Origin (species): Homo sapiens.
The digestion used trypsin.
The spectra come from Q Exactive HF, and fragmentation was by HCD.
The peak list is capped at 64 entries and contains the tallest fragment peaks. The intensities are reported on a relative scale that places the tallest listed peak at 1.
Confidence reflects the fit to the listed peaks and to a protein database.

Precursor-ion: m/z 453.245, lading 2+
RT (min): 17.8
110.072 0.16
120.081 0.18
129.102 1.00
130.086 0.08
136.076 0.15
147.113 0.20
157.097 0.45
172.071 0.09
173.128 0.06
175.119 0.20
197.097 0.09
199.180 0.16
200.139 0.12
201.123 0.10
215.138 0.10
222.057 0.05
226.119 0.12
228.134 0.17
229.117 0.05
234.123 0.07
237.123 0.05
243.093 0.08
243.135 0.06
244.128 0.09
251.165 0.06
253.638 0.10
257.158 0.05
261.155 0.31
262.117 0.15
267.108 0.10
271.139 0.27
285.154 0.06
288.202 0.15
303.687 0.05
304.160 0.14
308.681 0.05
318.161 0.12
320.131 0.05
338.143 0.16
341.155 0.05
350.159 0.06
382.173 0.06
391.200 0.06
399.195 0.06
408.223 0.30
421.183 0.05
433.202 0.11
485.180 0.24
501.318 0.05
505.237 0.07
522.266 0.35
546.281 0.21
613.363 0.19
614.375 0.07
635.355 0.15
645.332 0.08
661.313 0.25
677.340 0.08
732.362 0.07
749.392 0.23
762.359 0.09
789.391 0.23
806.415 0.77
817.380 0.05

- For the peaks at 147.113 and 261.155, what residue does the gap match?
  Measured gap 114.042 versus residue mass 114.043: a match to asparagine (N).

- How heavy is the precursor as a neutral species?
  That works out to 904.475 Da: (m/z − 1.00728) × 2.

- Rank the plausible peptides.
  VGNLNFNK
Chance of being right: 99%

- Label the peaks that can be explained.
  129.102 → a2
806.415 → y7
157.097 → b2
522.266 → y4
261.155 → y2
408.223 → y3
271.139 → b3
749.392 → y6
789.391 → y7-NH3
147.113 → y1
120.081 → immonium F
228.134 → internal NL
262.117 → internal NF
635.355 → y5
200.139 → internal NL-CO
244.128 → y2-NH3
172.071 → internal GN
645.332 → b6
130.086 → y1-NH3
505.237 → y4-NH3
732.362 → y6-NH3
234.123 → internal NF-CO
399.195 → internal GNLN
391.200 → y3-NH3
285.154 → internal GNL

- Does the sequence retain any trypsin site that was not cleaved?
  No, none.

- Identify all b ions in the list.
  b2, b3 and b6.

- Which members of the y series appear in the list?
  y1, y2, y3, y4, y5, y6 and y7.

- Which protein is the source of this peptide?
  Nucleolin (NCL, P19338), residues 311 to 318.